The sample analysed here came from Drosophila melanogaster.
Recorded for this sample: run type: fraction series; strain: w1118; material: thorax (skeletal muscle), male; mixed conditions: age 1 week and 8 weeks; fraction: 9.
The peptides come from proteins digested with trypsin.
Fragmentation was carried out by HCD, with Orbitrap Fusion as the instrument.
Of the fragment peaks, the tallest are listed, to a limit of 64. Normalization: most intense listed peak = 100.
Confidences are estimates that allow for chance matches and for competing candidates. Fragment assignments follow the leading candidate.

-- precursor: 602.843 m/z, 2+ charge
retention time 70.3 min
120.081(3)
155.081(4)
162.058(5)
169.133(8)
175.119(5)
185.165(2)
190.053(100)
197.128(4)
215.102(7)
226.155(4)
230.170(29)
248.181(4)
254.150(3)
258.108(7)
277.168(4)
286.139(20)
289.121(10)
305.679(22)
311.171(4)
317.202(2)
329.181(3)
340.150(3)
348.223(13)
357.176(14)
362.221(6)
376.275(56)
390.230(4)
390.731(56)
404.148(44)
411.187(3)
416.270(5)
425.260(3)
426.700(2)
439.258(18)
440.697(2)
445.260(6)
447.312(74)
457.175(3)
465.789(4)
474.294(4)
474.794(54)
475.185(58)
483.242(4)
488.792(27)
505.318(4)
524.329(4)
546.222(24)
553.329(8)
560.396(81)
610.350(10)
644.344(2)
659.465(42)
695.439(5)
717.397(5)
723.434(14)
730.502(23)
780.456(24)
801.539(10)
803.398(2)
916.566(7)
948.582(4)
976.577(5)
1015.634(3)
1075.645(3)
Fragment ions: y1 +K(+229.16) 376.275, y2 +A 447.312, y3 +L 560.396, y4 +V 659.465, y5 +A 730.502, y6 +A 801.539, y7 +D 916.566, y8 +V 1015.634, b1 +(+42.01)-M(+15.99) 190.053, b2 +V 289.121, b3 +D 404.148, b4 +A 475.185, b5 +A 546.222, b3-CH4SO 340.150, b4-CH4SO 411.187, b4-H2O 457.175, a1 162.058, VD internal 215.102, DAA internal 258.108, VDA internal 286.139, VDAA internal 357.176, whole tag 230.170
Call: (+42.01)-M(+15.99)VDAAVLAK(+229.16)
Confidence: 99%
Formula: C50[13C]4H94N11[15N]O16S
Calculated mass: 1203.6736 Da
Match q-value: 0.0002
Order taken from the database: none